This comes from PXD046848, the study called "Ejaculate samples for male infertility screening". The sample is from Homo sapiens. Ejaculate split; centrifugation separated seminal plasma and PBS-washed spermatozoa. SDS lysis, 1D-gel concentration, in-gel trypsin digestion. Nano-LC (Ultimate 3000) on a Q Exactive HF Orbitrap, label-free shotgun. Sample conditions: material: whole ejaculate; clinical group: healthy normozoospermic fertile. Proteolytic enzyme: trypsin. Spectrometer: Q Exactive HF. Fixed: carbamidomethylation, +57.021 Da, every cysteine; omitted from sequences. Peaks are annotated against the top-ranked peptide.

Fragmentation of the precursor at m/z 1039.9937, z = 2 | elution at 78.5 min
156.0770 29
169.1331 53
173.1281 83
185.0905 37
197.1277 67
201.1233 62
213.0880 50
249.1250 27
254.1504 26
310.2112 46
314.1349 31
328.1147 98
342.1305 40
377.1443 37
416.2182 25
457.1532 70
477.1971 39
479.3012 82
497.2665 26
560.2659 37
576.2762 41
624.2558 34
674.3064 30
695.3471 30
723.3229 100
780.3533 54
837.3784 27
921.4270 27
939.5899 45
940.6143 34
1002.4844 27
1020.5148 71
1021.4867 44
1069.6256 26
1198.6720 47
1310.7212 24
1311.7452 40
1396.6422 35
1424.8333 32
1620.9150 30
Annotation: 249.1250 -> y_2 | 624.2558 -> b_5 | 723.3229 -> b_6 | 921.4270 -> b_8 | 1020.5148 -> b_9 | 1396.6422 -> b_12 | 780.3533 -> y_7-NH3 | 1002.4844 -> b_9-H2O | 314.1349 -> internal-PSE | 377.1443 -> internal-FDN | 477.1971 -> internal-PSEY | 560.2659 -> internal-PTVFD | 674.3064 -> internal-PTVFDN
Possible identities:
1. FPSEYVPTVFDNYAVTVM, probability 90%
Mods: none; Formula: C98H139N19O29S; Monoisotopic mass: 2077.9707 Da; Error: +1.0 ppm; Share of listed intensity explained: 31%; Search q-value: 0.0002; Protein match: Cell division control protein 42 homolog (CDC42, P60953); Protein's organism: Homo sapiens; Precursor neutral mass: 2077.973 Da; Peptide ends: one end was not made by the enzyme; Residues the ladder does not order: F1-Y5, P7-T8, F10-N12, Y13-T16, V17-M18